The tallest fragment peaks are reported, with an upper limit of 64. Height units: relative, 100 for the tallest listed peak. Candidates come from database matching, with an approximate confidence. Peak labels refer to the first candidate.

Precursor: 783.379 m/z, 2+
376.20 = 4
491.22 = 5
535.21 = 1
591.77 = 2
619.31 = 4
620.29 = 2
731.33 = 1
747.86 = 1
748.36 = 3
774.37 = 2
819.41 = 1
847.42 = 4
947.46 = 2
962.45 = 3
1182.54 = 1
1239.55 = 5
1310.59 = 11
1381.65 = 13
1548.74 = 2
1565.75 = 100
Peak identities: 376.20: y3, 491.22: y4, 591.77: y10^2, 619.31: y5, 620.29: y11^2, 731.33: y6-17, 747.86: y14^2, 748.36: y6, 774.37: prec-18^2, 847.42: y7, 947.46: b10, 962.45: y8, 1182.54: y10, 1239.55: y11, 1310.59: y12, 1381.65: y13, 1565.75: prec
Top candidate: ALAAGGYDVEKN(+0.98)NSR (90%); else ALAAGGYDVEKNN(+0.98)SR (10%)
PTMs: deamidation on N12; Intensity explained: 98%; Bonds covered: 11 of 14; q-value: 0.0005; Protein match: Histone H1.5 (H1-5, P16401); Position in protein: 68-82; Organism: Homo sapiens; Neutral mass: 1564.743 Da; Order not shown by the fragments: G6-Y7, N13-R15

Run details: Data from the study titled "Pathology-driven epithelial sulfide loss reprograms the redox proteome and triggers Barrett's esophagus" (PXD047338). The sample derives from Homo sapiens. The sample: material: esophageal biopsy. Digestion protease: trypsin. Measurements were performed with timsTOF Pro 2 as the instrument.